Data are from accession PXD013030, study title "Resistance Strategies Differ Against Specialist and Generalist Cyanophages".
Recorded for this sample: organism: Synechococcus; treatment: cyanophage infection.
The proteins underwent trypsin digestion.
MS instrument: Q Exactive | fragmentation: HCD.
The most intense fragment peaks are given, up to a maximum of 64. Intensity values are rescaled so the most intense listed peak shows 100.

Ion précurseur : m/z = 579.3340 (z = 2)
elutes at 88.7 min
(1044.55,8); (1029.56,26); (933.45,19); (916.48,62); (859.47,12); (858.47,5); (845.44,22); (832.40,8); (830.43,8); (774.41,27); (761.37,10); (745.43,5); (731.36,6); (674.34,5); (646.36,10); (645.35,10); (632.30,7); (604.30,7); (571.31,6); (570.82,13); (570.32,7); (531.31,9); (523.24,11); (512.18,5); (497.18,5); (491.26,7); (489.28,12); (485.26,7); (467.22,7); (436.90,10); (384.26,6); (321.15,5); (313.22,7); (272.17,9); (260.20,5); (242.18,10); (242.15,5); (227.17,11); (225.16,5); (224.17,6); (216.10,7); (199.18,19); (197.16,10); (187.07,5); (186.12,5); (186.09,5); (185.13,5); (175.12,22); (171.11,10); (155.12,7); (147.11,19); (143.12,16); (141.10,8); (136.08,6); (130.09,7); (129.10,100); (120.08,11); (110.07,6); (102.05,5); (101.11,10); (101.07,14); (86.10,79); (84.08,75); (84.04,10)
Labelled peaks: 84.08 is immonium K-NH3 | 86.10 is immonium L/I | 101.11 is a1 | 175.12 is y1 | 224.17 is b2-H2O | 225.16 is b2-NH3 | 242.15 is int(AGL) | 242.18 is b2 | 313.22 is b3 | 384.26 is b4 | 489.28 is y4 | 570.32 is prec-H2O(2+) | 570.82 is prec-NH3(2+) | 604.30 is y5 | 774.41 is y7 | 845.44 is y8 | 916.48 is y9 | 1029.56 is y10
Peptide call: KLAAGLDNVTR
Chance of being right: 99%
Other candidates: none
Mods: none | Formula: C49H88N16O16 | Monoisotopic mass: 1156.6564 Da | Mass error: -2.6 ppm | Explained intensity: 45% | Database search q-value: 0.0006 | Measured neutral mass: 1156.653 Da | Peptide ends: one end was not made by the enzyme | Residues the ladder does not order: G5-L6, N8-T10